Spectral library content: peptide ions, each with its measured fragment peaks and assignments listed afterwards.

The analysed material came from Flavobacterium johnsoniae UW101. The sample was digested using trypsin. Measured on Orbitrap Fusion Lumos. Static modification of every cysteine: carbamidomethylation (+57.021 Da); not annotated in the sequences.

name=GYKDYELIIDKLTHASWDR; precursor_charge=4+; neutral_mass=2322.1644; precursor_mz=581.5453
m/z,intensità (%),assegnazione
161.59,12,
175.12,38,y1
176.81,11,
178.21,18,
185.52,13,
192.30,13,
193.10,28,a2
199.18,26,
226.12,15,
244.13,18,int KD
251.10,20,
283.40,16,
357.21,15,
408.14,16,int DYE
493.74,15,
557.29,48,y9^2
559.19,15,
563.25,61,y4
614.48,19,
614.80,60,y10^2
627.28,21,b5
634.29,63,y5
671.35,100,y11^2
727.89,24,y12^2
756.32,60,b6
771.35,47,y6
869.40,69,b7
872.40,94,y7
931.49,18,
982.49,25,b8
985.48,35,y8
989.01,20,
1228.60,21,y10
1874.24,16,
1909.17,15,
Assignment confidence: 99%

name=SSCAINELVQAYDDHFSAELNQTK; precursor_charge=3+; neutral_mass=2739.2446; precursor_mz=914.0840
m/z,intensità (%),assegnazione
157.06,9,b2-H2O
159.86,5,
175.07,13,b2
180.26,5,
182.09,6,
200.10,6,int QA
201.12,5,
204.08,24,int CA-CO
207.35,5,
215.14,7,int EL-CO
216.10,12,int NE-CO
226.08,53,int NE-H2O
228.10,7,
228.13,25,int IN
228.55,5,
230.64,5,
232.07,27,int CA
241.93,6,
243.13,13,int EL
244.09,100,int NE
248.07,9,int SC
248.16,27,y2
254.69,5,
287.13,13,
297.12,6,
299.17,15,int AIN
315.13,82,
317.09,55,b3-H2O
319.11,10,int SCA
335.10,45,b3
339.17,10,int INE-H2O
340.15,8,
341.22,10,int LVQ
344.15,6,int NQT
345.16,17,int CAI
357.17,72,int INE
358.20,8,y3-H2O
359.19,16,y3-NH3
376.22,6,y3
388.13,13,b4-H2O
406.14,45,b4
427.34,5,
428.21,14,int AINE
455.22,6,
456.24,16,int NELV
470.26,8,int INEL
487.53,6,
490.26,27,y4
491.23,8,a5
503.15,7,
519.22,9,b5
559.53,6,
586.31,8,y5-NH3
602.22,8,
603.34,24,y5
616.24,7,b6-NH3
645.31,8,y11^2
713.25,6,
730.27,6,
732.38,15,y6
784.36,10,y13^2
799.37,8,
803.42,14,y7
811.36,9,y14-NH3^2
819.87,21,y14^2
829.34,10,
866.38,13,
873.43,7,y8-NH3
874.89,7,y15-H2O^2
875.39,39,b8
883.90,11,y15^2
890.45,45,y8
933.43,18,y16^2
965.35,9,
989.98,9,y17^2
1036.40,14,
1037.52,33,y9
1078.44,8,
1111.52,12,y19^2
1112.01,18,y19^2 iso1
1147.43,10,
1174.58,28,y10
1289.60,15,y11
1374.56,10,
1404.62,21,y12
1405.63,22,y12 iso1
1532.66,7,
1567.69,20,y13
1620.71,8,y14-H2O
1638.73,23,y14
1733.76,10,
1749.76,19,y15-NH3
1751.75,8,
1766.76,10,
Assignment confidence: 99%

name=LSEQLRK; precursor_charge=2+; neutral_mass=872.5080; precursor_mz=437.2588
m/z,intensità (%),assegnazione
98.10,2,
101.07,2,imm Q
102.05,6,imm E
110.07,36,
112.09,2,imm R-NH3
125.11,10,
129.10,14,y1-H2O
130.09,5,y1-NH3
147.11,7,y1
153.14,8,
155.12,4,
157.11,2,
173.13,22,a2
175.12,4,
179.09,3,
183.11,6,b2-H2O
183.15,5,
189.09,6,int SE-CO
194.16,3,
197.10,3,
199.11,3,
201.12,14,b2
217.08,6,int SE
225.10,5,
227.10,7,
230.15,2,
234.65,3,
235.15,3,
240.10,2,
241.13,6,
248.16,5,
258.15,2,
264.17,2,y4-NH3^2
269.12,7,
286.15,22,
286.19,3,y2-NH3
288.20,3,
303.21,6,y2
312.15,4,b3-H2O
319.68,2,
323.67,3,
324.15,3,
328.20,10,y5-H2O^2
331.20,5,
337.20,6,y5^2
338.18,5,
345.14,5,int SEQ
346.69,6,
347.19,6,
351.69,3,
353.70,3,
360.69,7,
380.72,32,y6^2
383.20,9,
385.71,3,
388.89,5,
389.22,3,
389.55,2,
395.19,5,
398.25,2,int QLR
403.74,3,
410.22,3,
410.55,4,
410.89,2,
416.26,7,
416.29,11,y3
417.73,3,
428.25,4,p-H2O^2
444.28,4,
445.28,5,
458.22,2,b4
468.29,10,
471.68,2,
484.49,2,
490.75,3,
496.28,9,
508.28,4,
526.34,2,y4-H2O
527.29,4,int EQLR
527.33,4,y4-NH3
544.35,31,y4
545.30,12,
553.31,3,
555.32,6,
565.31,9,
583.32,19,
614.32,6,
632.33,23,
655.38,4,y5-H2O
656.37,4,y5-NH3
668.36,3,
673.39,43,y5
675.35,2,
692.38,11,
720.37,10,
727.40,2,b6
742.41,6,y6-H2O
743.41,10,y6-NH3
760.43,100,y6
770.41,4,
Assignment confidence: 99%